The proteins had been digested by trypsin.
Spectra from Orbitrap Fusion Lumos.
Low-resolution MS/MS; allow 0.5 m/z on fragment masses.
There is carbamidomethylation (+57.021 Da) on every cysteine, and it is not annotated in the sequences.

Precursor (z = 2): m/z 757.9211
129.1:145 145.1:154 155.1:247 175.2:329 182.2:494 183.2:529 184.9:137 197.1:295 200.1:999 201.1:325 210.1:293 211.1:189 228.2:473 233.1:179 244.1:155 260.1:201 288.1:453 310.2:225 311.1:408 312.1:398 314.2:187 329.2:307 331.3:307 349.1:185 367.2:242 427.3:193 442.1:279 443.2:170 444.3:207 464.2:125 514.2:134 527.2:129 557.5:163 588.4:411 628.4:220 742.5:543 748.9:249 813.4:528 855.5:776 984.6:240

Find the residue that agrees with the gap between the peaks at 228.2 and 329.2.
gap=101.0; residue=threonine (T); residue mass=101.0

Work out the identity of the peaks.
y1 = 175.2, a2 = 200.1, b2-H2O = 210.1, b2 = 228.2, b3-H2O = 311.1, y3-NH3 = 314.2, b3 = 329.2, y3 = 331.3, y4-NH3 = 427.3, b4-H2O = 442.1, y4 = 444.3, b5-NH3 = 514.2, y5 = 557.5, y6 = 628.4, y7 = 742.5, precursor-H2O++ = 748.9, y8 = 855.5, y9 = 984.6

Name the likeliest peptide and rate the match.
{"QVTMAELNAIIGVR": "very high, 99%"}

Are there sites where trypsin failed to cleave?
It has none.

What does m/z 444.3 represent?
The annotation at m/z 444.3 is y4, which stands for the last 4 residues (IGVR), charge 1+.

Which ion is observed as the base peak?
That's a2 at m/z 200.1, in other words the first 2 residues (QV), charge 1+, minus CO.